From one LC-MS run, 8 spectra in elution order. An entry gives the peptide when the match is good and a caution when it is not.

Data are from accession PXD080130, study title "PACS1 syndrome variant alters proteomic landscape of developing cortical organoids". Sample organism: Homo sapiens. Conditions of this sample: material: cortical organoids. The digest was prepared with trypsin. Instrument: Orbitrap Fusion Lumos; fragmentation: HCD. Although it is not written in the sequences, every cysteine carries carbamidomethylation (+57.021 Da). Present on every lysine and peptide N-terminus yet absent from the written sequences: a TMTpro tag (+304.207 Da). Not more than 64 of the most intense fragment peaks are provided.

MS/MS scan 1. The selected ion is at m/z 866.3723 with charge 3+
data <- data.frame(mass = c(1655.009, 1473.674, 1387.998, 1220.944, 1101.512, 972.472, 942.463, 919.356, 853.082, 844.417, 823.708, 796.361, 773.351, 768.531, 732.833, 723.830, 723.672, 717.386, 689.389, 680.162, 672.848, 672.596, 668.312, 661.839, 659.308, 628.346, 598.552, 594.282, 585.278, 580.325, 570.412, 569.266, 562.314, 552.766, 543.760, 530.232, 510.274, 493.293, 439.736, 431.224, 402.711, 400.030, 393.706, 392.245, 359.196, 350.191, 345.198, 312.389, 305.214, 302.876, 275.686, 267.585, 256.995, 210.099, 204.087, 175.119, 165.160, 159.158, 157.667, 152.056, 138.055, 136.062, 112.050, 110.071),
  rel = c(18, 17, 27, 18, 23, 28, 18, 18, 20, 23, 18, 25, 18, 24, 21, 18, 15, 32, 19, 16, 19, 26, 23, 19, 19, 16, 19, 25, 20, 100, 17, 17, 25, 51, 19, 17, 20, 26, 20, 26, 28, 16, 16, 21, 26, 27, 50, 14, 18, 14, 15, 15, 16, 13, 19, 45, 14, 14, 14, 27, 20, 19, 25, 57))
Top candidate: STSHSGQDTEEAGSSM[Oxidation]S[Phospho]TLER
Estimated probability: 0.35
Alternative assignments: STSHSGQDTEEAGSS[Phospho]M[Oxidation]STLER (confidence 0.20); STSHSGQDTEEAGS[Phospho]SM[Oxidation]STLER (confidence 0.20); STSHSGQDTEEAGSSM[Oxidation]ST[Phospho]LER (confidence 0.15)
The site of the modification is ambiguous.
Explained peaks (first sequence): 110.071 [H immonium], 175.119 [y1], 305.214 [cleaved tag], 350.191 [b4-H2O 2+], 359.196 [b4 2+], 392.245 [b1], 393.706 [b5-H2O 2+], 402.711 [b5 2+], 431.224 [b6 2+], 493.293 [b2], 543.760 [b8-H2O 2+], 552.766 [b8 2+], 562.314 [b3-H2O], 580.325 [b3], 594.282 [b9-H2O 2+], 689.389 [a4], 717.386 [b4], 796.361 [b13 2+], 919.356 [y7], 972.472 [b7-NH3]

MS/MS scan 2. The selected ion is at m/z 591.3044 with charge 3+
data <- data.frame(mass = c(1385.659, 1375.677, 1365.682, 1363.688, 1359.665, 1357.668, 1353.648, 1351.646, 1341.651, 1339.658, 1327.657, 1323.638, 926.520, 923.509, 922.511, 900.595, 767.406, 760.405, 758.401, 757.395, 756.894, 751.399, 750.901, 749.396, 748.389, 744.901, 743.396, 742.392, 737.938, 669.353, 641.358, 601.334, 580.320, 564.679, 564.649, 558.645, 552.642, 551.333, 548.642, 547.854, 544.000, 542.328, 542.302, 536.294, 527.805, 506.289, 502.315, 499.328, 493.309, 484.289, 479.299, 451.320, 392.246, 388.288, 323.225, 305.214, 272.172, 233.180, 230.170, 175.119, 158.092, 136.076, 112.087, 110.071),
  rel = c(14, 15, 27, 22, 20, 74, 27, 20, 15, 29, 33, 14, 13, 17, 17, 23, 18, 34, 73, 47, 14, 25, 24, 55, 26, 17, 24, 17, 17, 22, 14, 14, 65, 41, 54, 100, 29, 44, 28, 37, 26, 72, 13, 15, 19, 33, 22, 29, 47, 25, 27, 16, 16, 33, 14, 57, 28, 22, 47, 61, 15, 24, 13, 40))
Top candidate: SGGYSS[Phospho]GKQGR
Estimated probability: 0.45
Alternative assignments: SGGYS[Phospho]SGKQGR (confidence 0.40)
The site of the modification is ambiguous.
Explained peaks (first sequence): 112.087 [R-NH3 immonium], 136.076 [Y immonium], 158.092 [y1-NH3], 175.119 [y1], 305.214 [cleaved tag], 392.246 [b1], 506.289 [b3], 558.645 [parent-H3PO4 3+], 641.358 [a4], 669.353 [b4], 1323.638 [y9]

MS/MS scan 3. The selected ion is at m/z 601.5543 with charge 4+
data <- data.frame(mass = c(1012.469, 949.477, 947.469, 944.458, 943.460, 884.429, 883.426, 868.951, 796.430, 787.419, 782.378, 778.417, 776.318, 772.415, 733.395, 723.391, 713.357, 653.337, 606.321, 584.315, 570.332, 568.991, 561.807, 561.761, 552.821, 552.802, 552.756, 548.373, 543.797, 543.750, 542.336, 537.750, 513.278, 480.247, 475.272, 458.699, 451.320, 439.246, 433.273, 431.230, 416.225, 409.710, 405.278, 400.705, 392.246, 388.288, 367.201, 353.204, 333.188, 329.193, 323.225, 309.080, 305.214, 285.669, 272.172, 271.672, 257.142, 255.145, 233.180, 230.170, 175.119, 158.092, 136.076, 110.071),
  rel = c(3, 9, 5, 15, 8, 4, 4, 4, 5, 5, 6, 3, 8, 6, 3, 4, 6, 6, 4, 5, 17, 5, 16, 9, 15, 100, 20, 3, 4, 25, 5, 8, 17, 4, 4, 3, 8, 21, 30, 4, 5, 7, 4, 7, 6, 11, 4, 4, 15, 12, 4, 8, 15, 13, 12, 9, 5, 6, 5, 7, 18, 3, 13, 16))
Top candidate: QHYQKETES[Phospho]APGSPR
Estimated probability: 0.95
Explained peaks: 110.071 [H immonium], 136.076 [Y immonium], 158.092 [y1-NH3], 175.119 [y1], 255.145 [y2-NH3], 257.142 [y5 2+], 272.172 [y2], 285.669 [b2 2+], 305.214 [cleaved tag], 367.201 [b3 2+], 405.278 [a1], 416.225 [y4], 431.230 [b4 2+], 433.273 [b1], 513.278 [y5], 542.336 [a2], 570.332 [b2], 584.315 [y6], 653.337 [y7-H3PO4], 733.395 [b3], 782.378 [y8-H3PO4], 883.426 [y9-H3PO4], 884.429 [y9-H3PO4 iso1], 1012.469 [y10-H3PO4]

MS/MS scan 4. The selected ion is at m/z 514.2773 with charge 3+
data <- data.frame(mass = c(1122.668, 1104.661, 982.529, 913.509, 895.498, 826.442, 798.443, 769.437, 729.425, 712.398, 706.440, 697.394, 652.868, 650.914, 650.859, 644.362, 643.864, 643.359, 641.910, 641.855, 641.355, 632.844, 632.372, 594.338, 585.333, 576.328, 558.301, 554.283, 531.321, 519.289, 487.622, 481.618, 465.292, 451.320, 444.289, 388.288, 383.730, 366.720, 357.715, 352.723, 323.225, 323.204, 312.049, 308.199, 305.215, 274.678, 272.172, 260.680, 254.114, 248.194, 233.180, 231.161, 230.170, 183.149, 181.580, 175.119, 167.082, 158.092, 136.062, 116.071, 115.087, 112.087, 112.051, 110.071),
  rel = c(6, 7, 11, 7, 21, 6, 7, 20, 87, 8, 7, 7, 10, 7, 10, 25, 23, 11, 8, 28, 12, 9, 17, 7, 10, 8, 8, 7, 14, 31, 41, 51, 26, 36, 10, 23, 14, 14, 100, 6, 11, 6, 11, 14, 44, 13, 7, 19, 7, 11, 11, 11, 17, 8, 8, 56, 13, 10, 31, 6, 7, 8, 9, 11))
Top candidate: RSPS[Phospho]PLGTSVR
Estimated probability: 0.99
Explained peaks: 112.087 [R-NH3 immonium], 158.092 [y1-NH3], 175.119 [y1], 231.161 [b1 2+], 274.678 [b2 2+], 305.215 [cleaved tag], 323.204 [b3 2+], 357.715 [b4-H3PO4 2+], 481.618 [parent-H3PO4 3+], 519.289 [y5], 531.321 [b2-NH3], 585.333 [b9-H3PO4 2+], 632.372 [y6], 712.398 [y7-NH3], 729.425 [y7], 798.443 [y8-H3PO4], 895.498 [y9-H3PO4], 982.529 [y10-H3PO4]

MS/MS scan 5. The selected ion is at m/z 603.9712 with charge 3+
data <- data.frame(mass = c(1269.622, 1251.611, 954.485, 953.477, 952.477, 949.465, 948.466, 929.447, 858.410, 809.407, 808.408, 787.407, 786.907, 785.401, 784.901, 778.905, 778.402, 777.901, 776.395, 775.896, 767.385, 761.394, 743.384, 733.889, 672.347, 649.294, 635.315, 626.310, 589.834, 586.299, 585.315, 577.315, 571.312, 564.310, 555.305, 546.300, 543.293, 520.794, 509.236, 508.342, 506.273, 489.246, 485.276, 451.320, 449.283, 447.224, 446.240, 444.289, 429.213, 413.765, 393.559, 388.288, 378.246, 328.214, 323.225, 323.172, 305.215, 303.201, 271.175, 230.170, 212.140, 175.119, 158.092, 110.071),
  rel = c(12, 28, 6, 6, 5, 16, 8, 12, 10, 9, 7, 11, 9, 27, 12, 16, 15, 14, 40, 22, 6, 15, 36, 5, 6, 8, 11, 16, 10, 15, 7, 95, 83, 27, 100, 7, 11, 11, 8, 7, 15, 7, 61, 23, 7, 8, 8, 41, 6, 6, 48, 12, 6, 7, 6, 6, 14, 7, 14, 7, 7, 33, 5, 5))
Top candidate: RPPQADAS[Phospho]PPYAR
Estimated probability: 0.99
Explained peaks: 158.092 [y1-NH3], 175.119 [y1], 271.175 [b2-NH3 2+], 305.215 [cleaved tag], 323.172 [int(PPQ)], 328.214 [b3 2+], 429.213 [int(PPYA)], 485.276 [b6 2+], 489.246 [y4-NH3], 506.273 [y4], 509.236 [int(PPQAD)], 520.794 [b7 2+], 555.305 [b8-H3PO4 2+], 571.312 [parent-H3PO4 3+], 586.299 [y5-NH3], 626.310 [y12-H3PO4 2+], 672.347 [y6-H3PO4], 733.889 [b11-H3PO4 2+], 743.384 [y7-H3PO4], 858.410 [y8-H3PO4], 929.447 [y9-H3PO4], 1251.611 [y12-H3PO4]

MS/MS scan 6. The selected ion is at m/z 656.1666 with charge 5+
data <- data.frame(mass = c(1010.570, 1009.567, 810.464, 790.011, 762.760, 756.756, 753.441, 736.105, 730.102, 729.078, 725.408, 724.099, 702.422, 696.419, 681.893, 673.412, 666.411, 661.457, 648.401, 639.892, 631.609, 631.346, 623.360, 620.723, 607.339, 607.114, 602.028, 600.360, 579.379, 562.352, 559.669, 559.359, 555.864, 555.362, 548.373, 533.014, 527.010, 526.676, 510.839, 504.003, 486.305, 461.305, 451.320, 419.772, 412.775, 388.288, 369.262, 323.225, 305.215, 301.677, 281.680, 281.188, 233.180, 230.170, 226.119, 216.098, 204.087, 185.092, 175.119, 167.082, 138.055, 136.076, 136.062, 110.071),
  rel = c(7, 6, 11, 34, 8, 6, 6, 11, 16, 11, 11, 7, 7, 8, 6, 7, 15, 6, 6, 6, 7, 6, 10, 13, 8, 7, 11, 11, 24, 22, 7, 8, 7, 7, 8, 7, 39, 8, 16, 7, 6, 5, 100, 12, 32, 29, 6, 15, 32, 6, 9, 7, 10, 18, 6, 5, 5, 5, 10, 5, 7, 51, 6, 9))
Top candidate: KSPVGKS[Phospho]PPSTGSTYGSSQK
Estimated probability: 0.95
Explained peaks: 136.076 [Y immonium], 167.082 [int(SP-H2O)], 185.092 [int(SP)], 216.098 [int(SQ)], 281.680 [y2-NH3 2+], 305.215 [cleaved tag], 369.262 [b1 2+], 412.775 [b2 2+], 451.320 [y1], 461.305 [b3 2+], 504.003 [b6 3+], 510.839 [b4 2+], 559.669 [b7 3+], 562.352 [y2-NH3], 579.379 [y2], 648.401 [y3-H2O], 666.411 [y3], 753.441 [y4], 790.011 [b7-H3PO4 2+], 810.464 [y5]

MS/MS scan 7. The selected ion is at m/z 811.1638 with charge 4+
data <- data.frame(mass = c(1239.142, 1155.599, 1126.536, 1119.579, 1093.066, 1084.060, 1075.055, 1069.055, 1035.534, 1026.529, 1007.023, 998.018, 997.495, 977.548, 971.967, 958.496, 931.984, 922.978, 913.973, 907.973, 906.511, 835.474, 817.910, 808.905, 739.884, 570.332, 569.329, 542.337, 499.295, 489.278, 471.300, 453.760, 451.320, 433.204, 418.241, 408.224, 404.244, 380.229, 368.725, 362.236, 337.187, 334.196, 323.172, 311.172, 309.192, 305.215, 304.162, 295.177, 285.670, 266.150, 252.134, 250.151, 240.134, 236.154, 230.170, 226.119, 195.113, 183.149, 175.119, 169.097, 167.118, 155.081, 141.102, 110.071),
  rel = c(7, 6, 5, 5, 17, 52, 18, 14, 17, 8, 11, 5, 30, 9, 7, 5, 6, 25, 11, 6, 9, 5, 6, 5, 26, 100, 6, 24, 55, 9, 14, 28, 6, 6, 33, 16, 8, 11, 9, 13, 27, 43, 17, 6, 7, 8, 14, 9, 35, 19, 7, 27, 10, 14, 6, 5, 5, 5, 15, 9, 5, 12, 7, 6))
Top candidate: GHAPPAAAPGPAPLSS[Phospho]PVREPPQLEEER
Estimated probability: 0.85
Alternative assignments: GHAPPAAAPGPAPLS[Phospho]SPVREPPQLEEER (confidence 0.15)
The site of the modification is ambiguous.
Explained peaks (first sequence): 110.071 [H immonium], 141.102 [int(AP-CO)], 155.081 [int(PG)], 167.118 [int(PP-CO)], 169.097 [int(AP)], 175.119 [y1], 195.113 [int(PP)], 226.119 [int(PQ)], 240.134 [int(PAA)], 250.151 [b2 2+], 252.134 [int(PGP)], 266.150 [int(APP)], 285.670 [b3 2+], 304.162 [y2], 305.215 [cleaved tag], 311.172 [int(PAAA)], 323.172 [int(PPQ)], 334.196 [b4 2+], 337.187 [int(APPA)], 362.236 [b1], 408.224 [int(PPAAA)], 418.241 [b6 2+], 433.204 [y3], 453.760 [b7 2+], 471.300 [a2], 489.278 [b8 2+], 499.295 [b2], 542.337 [a3], 570.332 [b3], 739.884 [y12 2+], 817.910 [y14-H3PO4 2+], 835.474 [b6], 906.511 [b7], 922.978 [y16-H3PO4 2+], 958.496 [y17-H3PO4 2+], 971.967 [y16 2+], 977.548 [b8], 997.495 [y8], 1007.023 [y18-H3PO4 2+], 1035.534 [y19-H3PO4 2+], 1084.060 [y20-H3PO4 2+], 1119.579 [y21-H3PO4 2+], 1126.536 [y9], 1239.142 [y24-H3PO4 2+]

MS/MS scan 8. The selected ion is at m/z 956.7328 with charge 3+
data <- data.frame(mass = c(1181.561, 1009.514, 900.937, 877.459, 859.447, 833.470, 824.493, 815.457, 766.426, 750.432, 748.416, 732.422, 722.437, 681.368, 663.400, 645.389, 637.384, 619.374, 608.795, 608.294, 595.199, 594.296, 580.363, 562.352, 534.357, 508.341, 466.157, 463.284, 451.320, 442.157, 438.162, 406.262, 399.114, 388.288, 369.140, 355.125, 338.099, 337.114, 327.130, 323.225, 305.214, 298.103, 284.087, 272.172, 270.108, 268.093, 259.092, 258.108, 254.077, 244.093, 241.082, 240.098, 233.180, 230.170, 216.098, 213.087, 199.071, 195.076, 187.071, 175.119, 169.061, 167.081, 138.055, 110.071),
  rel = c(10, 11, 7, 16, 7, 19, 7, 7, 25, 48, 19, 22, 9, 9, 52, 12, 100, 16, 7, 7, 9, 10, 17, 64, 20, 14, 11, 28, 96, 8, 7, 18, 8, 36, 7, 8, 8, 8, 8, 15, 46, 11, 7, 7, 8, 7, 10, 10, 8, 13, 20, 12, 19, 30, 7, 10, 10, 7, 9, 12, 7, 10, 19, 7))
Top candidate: TGVTSTS[Phospho]DS[Phospho]EEEGDDQEGEK
Estimated probability: 0.40
Alternative assignments: TGVTST[Phospho]S[Phospho]DSEEEGDDQEGEK (confidence 0.30); TGVTST[Phospho]SDS[Phospho]EEEGDDQEGEK (confidence 0.25)
The site of the modification is ambiguous.
Explained peaks (first sequence): 169.061 [int(EG-H2O)], 187.071 [int(EG)], 216.098 [int(DQ-CO)], 240.098 [int(QE-H2O)], 241.082 [int(EE-H2O)], 244.093 [int(DQ)], 258.108 [int(QE)], 259.092 [int(EE)], 305.214 [cleaved tag], 406.262 [b1], 451.320 [y1], 463.284 [b2], 534.357 [a3], 562.352 [b3], 580.363 [y2], 619.374 [y3-H2O], 637.384 [y3], 645.389 [b4-H2O], 663.400 [b4], 722.437 [a5], 732.422 [b5-H2O], 748.416 [y4-H2O], 750.432 [b5], 766.426 [y4], 833.470 [b6-H2O], 877.459 [y5-NH3], 1009.514 [y6], 1181.561 [y8]